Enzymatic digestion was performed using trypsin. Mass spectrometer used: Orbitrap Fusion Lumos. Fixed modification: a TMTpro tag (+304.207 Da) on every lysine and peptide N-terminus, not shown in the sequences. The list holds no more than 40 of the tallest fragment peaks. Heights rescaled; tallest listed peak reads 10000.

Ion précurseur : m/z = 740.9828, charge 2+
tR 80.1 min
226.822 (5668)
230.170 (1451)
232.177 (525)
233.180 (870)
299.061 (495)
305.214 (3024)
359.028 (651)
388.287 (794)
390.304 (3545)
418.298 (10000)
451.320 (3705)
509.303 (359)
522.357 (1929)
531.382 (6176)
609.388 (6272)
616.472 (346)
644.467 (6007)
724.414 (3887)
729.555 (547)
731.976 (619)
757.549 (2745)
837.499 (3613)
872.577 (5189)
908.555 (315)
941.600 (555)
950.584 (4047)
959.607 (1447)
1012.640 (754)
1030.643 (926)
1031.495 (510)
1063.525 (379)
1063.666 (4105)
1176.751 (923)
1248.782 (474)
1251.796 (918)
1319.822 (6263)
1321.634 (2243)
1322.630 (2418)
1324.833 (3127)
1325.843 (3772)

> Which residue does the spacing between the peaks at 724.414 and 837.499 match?
Spacing 113.085 -> leucine or isoleucine (L/I), residue mass 113.084.

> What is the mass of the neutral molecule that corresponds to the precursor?
The m/z less the proton mass (1.00728), all multiplied by 2, is 1479.951 Da.

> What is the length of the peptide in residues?
8 residues.

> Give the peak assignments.
418.30 is b_1, 609.39 is y_3, 531.38 is b_2, 644.47 is b_3, 872.58 is b_5, 1063.67 is y_7, 950.58 is y_6, 724.41 is y_4, 451.32 is y_1, 837.50 is y_5, 390.30 is a_1, 305.21 is cleaved tag, 757.55 is b_4, 522.36 is y_2, 959.61 is b_6, 1030.64 is b_7, 1012.64 is b_7-H2O, 731.98 is precursor-H2O 2+, 941.60 is b_6-H2O, 729.56 is a_4, 616.47 is a_3

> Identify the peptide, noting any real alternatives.
IILLDSAK
Estimated probability: 99%
Close rivals: -

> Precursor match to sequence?
The calculated m/z is 740.9834, so the error is -0.8 ppm.

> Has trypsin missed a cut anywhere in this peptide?
There are none.

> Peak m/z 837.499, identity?
m/z 837.499 is labelled y_5, which refers to the last 5 residues (LDSAK), charge 1+.